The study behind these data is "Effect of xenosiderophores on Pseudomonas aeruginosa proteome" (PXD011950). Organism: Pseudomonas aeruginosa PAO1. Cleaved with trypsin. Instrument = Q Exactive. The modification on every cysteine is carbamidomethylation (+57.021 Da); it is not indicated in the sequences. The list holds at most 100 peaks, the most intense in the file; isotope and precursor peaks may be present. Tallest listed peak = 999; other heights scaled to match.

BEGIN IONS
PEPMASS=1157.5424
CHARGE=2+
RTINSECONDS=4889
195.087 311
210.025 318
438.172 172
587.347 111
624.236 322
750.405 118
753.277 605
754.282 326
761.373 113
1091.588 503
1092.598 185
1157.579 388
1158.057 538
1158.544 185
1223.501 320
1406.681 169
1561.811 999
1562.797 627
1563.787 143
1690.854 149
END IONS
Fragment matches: 587.347 (y5), 750.405 (y6 +Y), 1091.588 (y9 +PLM), 1561.811 (y14), 1690.854 (y15 +E), 195.087 (b2 +GH), 438.172 (b4 +NE), 624.236 (b6 +AD), 753.277 (b7 +E), 1223.501 (b12), 754.282 (b7 13C), 1092.598 (y9 13C)
Call: GHNEADEPSGTQPLMYQQIAK
Confidence in the match: 0.90
Elemental formula: C98H152N28O35S
Calculated mass: 2313.0696 Da
Bonds covered: 7 of 20
Order not shown by the fragments: G1-H2, N3-E4, A5-D6, P8-Q12, P13-M15, Q17-K21